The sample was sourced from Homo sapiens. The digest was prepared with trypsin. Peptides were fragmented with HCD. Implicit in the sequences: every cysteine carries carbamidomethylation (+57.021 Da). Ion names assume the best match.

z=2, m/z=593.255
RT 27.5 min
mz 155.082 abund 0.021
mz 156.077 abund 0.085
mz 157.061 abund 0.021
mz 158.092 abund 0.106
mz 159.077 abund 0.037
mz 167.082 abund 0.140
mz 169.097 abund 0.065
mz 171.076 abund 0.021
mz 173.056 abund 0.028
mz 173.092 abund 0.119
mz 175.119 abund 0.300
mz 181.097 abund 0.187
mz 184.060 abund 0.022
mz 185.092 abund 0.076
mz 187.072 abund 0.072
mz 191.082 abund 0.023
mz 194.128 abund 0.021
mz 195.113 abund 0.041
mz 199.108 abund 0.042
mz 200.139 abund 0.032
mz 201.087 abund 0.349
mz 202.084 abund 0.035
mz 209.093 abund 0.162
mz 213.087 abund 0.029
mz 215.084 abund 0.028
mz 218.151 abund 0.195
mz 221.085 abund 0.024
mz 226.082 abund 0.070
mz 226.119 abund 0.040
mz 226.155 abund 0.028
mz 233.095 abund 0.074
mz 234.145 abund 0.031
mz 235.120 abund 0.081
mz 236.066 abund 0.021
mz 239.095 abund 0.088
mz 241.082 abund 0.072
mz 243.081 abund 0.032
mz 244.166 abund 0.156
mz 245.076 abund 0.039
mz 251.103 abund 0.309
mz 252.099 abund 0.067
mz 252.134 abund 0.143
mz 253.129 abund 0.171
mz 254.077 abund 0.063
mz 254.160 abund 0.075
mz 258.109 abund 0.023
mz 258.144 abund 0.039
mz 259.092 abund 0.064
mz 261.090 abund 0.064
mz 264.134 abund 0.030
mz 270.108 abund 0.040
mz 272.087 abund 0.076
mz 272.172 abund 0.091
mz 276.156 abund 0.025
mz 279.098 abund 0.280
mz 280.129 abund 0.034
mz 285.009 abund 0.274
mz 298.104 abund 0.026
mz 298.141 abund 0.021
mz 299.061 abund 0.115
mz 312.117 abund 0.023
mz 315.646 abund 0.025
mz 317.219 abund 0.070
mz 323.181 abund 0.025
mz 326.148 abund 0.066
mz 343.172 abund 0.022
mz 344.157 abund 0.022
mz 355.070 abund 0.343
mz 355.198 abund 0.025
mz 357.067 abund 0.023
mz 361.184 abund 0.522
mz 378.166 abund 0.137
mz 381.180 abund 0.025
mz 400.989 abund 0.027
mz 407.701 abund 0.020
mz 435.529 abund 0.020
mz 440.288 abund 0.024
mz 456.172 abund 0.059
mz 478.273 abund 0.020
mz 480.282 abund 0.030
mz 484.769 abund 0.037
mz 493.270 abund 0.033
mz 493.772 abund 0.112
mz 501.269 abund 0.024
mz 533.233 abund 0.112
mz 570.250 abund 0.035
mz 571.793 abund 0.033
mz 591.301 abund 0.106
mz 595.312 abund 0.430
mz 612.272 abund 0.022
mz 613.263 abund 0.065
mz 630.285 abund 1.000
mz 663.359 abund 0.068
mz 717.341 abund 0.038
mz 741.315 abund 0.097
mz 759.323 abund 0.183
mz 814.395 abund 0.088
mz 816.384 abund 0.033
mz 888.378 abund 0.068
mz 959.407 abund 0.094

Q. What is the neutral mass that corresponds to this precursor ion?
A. Computed: 1184.495 Da. Method: (m/z − 1.00728) × 2.

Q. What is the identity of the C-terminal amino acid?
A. It is arginine (R).

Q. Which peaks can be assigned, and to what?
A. 175.119 -> y1, 361.184 -> y3, 533.233 -> y5, 630.285 -> y6, 315.646 -> y6(2+), 759.323 -> y7, 888.378 -> y8, 959.407 -> y9, 298.141 -> b3, 158.092 -> y1-17, 343.172 -> y3-18, 344.157 -> y3-17, 612.272 -> y6-18, 613.263 -> y6-17, 741.315 -> y7-18, 209.093 -> b2-18, 280.129 -> b3-18, 199.108 -> a2, 270.108 -> PGD internal, 456.172 -> PGDGE internal

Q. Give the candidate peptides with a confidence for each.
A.
1) EPAEQ(+0.98)PGDGER - 99%

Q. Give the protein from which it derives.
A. Scaffold attachment factor B1 (SAFB, Q15424), residues 296 to 306; the same sequence is also encoded elsewhere (other genes: 1).

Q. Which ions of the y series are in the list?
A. y1, y3, y5, y6, y7, y8 and y9.